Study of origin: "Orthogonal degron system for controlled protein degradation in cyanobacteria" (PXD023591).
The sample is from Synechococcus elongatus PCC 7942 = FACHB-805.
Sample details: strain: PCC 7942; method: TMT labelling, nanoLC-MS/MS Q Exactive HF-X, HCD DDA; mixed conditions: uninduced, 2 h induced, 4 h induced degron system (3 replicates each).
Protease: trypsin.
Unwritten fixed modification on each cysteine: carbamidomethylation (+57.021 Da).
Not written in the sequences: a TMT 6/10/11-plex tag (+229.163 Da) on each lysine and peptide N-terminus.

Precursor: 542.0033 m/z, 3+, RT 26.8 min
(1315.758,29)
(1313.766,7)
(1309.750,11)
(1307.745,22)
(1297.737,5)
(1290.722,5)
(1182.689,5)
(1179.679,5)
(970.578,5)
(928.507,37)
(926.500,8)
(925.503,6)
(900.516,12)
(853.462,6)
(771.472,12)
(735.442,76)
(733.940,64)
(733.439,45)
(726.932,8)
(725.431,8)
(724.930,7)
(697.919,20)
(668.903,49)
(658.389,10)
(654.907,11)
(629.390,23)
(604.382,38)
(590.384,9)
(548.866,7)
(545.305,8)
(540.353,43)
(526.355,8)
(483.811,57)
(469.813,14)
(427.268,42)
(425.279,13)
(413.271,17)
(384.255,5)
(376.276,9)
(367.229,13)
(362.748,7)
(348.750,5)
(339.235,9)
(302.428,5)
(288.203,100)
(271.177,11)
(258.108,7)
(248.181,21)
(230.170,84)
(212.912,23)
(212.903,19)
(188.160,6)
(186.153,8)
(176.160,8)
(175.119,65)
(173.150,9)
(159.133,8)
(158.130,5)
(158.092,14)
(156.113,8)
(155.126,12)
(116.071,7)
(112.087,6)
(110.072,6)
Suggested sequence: HKELIQEIR
Confidence: almost certain, 99%
Could also be: none in contention
Elemental formula: C67[13C]8H128N18[15N]2O19 | Theoretical neutral mass: 1622.9874 Da | Explained intensity: 50% | Bonds covered: 8 of 8 | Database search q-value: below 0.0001 | Source protein: D-fructose 1,6-bisphosphatase class 2/sedoheptulose 1,7-bisphosphatase (Synpcc7942_0505, Q31QY2) | Protein positions: 179-187 | Organism: Synechococcus elongatus | Order not shown by the fragments: none
Peak identities:
imm. H: 110.072
imm. R-NH3: 112.087
y1-NH3: 158.092
y1: 175.119
cleaved tag: 230.170
internal QE: 258.108
y2-NH3: 271.177
y2: 288.203
a1: 339.235
b2²⁺: 362.748
b1: 367.229
b3²⁺: 427.268
b4²⁺: 483.811
b5²⁺: 540.353
y4: 545.305
b6²⁺: 604.382
y8²⁺: 629.390
y5: 658.389
b7²⁺: 668.903
y6: 771.472
y7: 900.516